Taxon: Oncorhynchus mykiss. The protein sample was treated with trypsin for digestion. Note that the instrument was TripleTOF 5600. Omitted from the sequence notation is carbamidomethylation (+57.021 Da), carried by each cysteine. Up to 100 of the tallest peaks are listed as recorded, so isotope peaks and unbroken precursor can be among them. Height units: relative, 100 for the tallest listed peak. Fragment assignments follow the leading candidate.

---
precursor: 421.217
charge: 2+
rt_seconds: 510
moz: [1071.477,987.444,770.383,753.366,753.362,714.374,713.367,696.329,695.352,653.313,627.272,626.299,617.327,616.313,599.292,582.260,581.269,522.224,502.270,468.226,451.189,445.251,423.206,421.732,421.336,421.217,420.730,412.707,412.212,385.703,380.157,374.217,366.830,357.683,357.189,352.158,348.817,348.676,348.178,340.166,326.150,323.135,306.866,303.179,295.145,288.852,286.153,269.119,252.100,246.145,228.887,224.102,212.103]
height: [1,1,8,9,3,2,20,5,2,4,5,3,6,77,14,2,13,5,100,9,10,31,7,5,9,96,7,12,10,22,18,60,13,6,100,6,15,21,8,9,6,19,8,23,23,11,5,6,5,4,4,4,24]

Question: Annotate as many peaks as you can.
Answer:
mz,ion
303.179,y_3 +GAR
374.217,y_4 +A
445.251,y_5 +A
502.270,y_6 +G
616.313,y_7 +N
713.367,y_8 +P
357.189,y_8++
770.383,y_9 +G
385.703,y_9++
340.166,b_4
468.226,b_6 +GA
286.153,y_3-NH3
599.292,y_7-NH3
696.329,y_8-NH3
348.676,y_8-NH3++
753.362,y_9-NH3
323.135,b_4-NH3
380.157,b_5-NH3
451.189,b_6-NH3
522.224,b_7-NH3
412.212,parent-H2O++
412.707,parent-NH3++
421.217,parent++
212.103,int(PN)
326.150,int(GPNG)
714.374,y_8 isotope

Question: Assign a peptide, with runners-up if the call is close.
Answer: AGPNGAAGAR
How sure: 99%

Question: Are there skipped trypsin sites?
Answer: No, none.

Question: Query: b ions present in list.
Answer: b4 and b6.

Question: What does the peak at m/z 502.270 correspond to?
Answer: It is y_6 at m/z 502.270: the last 6 residues (GAAGAR), charge 1+.